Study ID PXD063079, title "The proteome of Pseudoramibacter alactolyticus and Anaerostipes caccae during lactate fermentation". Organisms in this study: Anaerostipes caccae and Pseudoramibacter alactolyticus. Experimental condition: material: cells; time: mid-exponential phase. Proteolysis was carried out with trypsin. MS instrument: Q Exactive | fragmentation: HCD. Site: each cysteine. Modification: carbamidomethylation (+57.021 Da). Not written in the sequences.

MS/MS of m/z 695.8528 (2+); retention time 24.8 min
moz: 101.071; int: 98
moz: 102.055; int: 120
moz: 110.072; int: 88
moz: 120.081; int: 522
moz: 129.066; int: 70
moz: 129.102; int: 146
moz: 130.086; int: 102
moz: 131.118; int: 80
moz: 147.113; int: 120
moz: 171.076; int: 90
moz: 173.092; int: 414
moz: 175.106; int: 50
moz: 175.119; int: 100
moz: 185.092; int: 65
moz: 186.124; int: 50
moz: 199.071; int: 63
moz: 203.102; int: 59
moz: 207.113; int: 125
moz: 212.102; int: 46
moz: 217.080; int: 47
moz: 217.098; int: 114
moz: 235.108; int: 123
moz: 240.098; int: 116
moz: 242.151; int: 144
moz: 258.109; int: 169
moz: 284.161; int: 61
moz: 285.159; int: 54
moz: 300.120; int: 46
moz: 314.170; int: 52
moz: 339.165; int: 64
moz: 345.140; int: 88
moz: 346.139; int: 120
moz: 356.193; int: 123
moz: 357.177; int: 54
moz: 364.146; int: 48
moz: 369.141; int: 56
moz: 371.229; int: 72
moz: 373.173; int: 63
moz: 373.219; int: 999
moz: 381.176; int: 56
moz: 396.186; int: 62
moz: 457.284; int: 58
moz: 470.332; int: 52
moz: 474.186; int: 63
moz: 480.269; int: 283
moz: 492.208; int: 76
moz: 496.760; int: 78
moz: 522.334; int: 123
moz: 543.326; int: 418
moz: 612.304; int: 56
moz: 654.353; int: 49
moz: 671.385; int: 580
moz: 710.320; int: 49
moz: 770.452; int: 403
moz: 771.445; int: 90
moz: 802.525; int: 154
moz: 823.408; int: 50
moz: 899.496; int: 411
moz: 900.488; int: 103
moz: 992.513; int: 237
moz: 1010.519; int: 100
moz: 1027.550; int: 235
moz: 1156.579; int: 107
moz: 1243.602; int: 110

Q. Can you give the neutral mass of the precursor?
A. With 1.00728 as the proton mass, (m/z − 1.00728) × 2 = 1389.691 Da.

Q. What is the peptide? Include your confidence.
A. FSEQEVQGIPTR, secure

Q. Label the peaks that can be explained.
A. Q immonium at 101.071, E immonium at 102.055, F immonium at 120.081, y1 at 175.119, internal SE-H2O at 199.071, a2 at 207.113, internal SE at 217.080, b2-H2O at 217.098, b2 at 235.108, internal EQ-H2O at 240.098, internal EQ at 258.109, internal QEV-H2O at 339.165, internal SEQ at 345.140, b3-H2O at 346.139, y3-NH3 at 356.193, internal QEV at 357.177, y3 at 373.219, internal SEQE at 474.186, b4 at 492.208, y5 at 543.326, y6-NH3 at 654.353, y6 at 671.385, y7 at 770.452, y8 at 899.496, y9-NH3 at 1010.519, y9 at 1027.550

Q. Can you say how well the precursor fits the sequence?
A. The calculated m/z comes out at 695.8517, for an error of +1.6 ppm.

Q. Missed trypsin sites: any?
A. None were missed.

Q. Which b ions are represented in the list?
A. b2 and b4.

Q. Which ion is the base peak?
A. The ion at m/z 373.219 is y3, corresponding to the last 3 residues (PTR), charge 1+.